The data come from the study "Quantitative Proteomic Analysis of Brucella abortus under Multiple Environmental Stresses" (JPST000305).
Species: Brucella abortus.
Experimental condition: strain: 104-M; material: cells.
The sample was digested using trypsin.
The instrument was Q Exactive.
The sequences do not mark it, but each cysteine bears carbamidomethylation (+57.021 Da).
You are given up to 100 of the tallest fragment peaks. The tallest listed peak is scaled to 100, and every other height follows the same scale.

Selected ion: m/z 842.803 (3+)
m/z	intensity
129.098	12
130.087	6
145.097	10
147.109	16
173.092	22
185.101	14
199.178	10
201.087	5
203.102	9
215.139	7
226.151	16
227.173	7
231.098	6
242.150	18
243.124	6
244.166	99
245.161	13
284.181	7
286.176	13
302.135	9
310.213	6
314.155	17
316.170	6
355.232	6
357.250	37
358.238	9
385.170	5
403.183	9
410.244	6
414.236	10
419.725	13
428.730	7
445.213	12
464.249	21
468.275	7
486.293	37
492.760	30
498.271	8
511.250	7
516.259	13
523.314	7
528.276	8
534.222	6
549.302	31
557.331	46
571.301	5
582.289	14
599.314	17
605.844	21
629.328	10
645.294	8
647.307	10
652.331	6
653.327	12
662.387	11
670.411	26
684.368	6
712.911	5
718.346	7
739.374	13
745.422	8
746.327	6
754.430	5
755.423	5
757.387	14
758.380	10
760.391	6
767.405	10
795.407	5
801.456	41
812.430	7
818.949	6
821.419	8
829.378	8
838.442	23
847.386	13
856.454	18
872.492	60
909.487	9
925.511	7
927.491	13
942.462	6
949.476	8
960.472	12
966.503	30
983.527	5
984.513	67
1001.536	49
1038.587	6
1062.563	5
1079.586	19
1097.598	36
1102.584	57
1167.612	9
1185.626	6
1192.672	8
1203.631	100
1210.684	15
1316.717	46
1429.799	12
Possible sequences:
1) TALQNAASVAGLLITTEAMIAELPK (confidence 99%)
Mods: none; Chemical formula: C111H192N28O36S; Calculated mass: 2525.3775 Da; Matched intensity: 69%; Bond coverage: 21 of 24; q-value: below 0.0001; Protein match: Chaperonin GroEL (groEL, P0CB35); Position in protein: 502-526
Fragment annotation:
y_1-NH3: 130.087
a_2: 145.097
b_2: 173.092
EA internal: 201.087
TT internal: 203.102
IT internal: 215.139
TE internal: 231.098
LQ internal: 242.150
y_2: 244.166
b_3: 286.176
TEA internal: 302.135
AMI internal: 316.170
AGLL internal: 355.232
y_3: 357.250
TTEA internal: 403.183
b_4: 414.236
EAMI internal: 445.213
y_4: 486.293
y_9-NH3++: 492.760
b_5-NH3: 511.250
b_5: 528.276
y_5: 557.331
b_6-NH3: 582.289
b_6: 599.314
b_7-NH3: 653.327
y_6: 670.411
b_8-H2O: 739.374
b_8: 757.387
y_7: 801.456
b_9-H2O: 838.442
b_9: 856.454
y_8: 872.492
b_10-H2O: 909.487
b_10: 927.491
b_11-H2O: 966.503
y_9-H2O: 983.527
b_11: 984.513
y_9: 1001.536
b_12-H2O: 1079.586
b_12: 1097.598
y_10: 1102.584
y_11-H2O: 1185.626
b_13-H2O: 1192.672
y_11: 1203.631
b_13: 1210.684
y_12: 1316.717
y_13: 1429.799